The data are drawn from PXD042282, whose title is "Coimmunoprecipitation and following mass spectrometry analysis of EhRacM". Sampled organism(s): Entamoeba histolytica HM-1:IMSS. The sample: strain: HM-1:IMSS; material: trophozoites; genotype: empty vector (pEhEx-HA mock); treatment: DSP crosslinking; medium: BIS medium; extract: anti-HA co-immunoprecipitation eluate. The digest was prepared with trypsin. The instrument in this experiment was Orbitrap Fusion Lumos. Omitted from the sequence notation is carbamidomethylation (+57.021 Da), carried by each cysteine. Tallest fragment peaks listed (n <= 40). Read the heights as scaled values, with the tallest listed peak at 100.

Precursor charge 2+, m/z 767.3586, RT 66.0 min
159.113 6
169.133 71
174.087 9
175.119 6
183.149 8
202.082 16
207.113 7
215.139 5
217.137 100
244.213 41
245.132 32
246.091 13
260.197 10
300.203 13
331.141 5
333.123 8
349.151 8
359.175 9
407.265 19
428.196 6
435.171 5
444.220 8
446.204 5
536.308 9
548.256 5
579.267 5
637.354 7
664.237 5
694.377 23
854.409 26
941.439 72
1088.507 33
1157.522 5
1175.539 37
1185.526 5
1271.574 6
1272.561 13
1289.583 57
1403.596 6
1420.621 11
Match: IMNSFSCGTEFLK
Match probability: 99%
Modifications: only the fixed ones
Theoretical neutral mass: 1532.7003 Da
Explained intensity: 75%
Bonds covered: 11 of 12
Peak annotations: internal NS-CO = 174.087, internal NS = 202.082, a2 = 217.137, b2 = 245.132, internal MN = 246.091, y2 = 260.197, internal NSF-H2O = 331.141, internal MNS = 333.123, internal NSF = 349.151, b3 = 359.175, y3 = 407.265, b4-H2O = 428.196, b4 = 446.204, y4 = 536.308, y10-H2O++ = 579.267, y5 = 637.354, y6 = 694.377, y7 = 854.409, y8 = 941.439, y9 = 1088.507, y10-H2O = 1157.522, y10 = 1175.539, y11-H2O = 1271.574, y11-NH3 = 1272.561, y11 = 1289.583, y12-NH3 = 1403.596, y12 = 1420.621